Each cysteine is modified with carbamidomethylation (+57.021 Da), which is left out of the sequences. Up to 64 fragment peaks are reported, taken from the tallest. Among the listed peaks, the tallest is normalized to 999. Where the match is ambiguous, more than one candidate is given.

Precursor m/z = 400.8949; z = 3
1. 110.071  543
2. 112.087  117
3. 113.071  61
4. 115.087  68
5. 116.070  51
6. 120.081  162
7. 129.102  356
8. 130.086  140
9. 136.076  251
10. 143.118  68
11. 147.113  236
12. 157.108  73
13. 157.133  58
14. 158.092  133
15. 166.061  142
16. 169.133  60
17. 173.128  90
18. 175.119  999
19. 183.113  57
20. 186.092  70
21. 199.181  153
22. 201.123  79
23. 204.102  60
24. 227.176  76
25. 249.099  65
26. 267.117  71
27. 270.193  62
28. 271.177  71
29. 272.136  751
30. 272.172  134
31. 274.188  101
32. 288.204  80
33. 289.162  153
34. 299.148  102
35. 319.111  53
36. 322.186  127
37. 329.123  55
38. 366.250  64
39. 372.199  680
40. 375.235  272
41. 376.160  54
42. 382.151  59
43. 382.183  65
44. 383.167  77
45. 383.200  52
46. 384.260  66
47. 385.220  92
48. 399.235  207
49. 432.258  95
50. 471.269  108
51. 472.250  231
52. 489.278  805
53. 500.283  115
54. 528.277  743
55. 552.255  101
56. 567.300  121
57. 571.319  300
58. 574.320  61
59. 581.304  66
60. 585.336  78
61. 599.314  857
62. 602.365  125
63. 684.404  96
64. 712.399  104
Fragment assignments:
175.12  y1 +R
274.19  y2 +V
375.24  y3 +T
489.28  y4 +N
602.37  y5 +L
270.19  b2 +RL
399.24  b3 +E
528.28  b4 +E
599.31  b5 +A
712.40  b6 +L
157.11  y1-H2O
158.09  y1-NH3
471.27  y4-H2O
472.25  y4-NH3
585.34  y5-NH3
581.30  b5-H2O
500.28  a4
571.32  a5
684.40  a6
173.13  internal TV-CO
183.11  internal TV-H2O
201.12  internal TV
112.09  immonium R-NH3
Interpretation: RLEEALNTVR
Estimated probability: 0.99
Could also be: n/a
Monoisotopic mass: 1199.6622 Da
Precursor mass error: +0.5 ppm
Explained intensity: 50%
Backbone bonds with an ion: 8 of 9
Species: Dehalobacter restrictus
Observed mass: 1199.663 Da
Order not shown by the fragments: R1-L2

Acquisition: Sampled organism(s): Dehalobacter restrictus. Proteins were digested with trypsin. How were the spectra acquired? On Orbitrap Exploris 480, using HCD.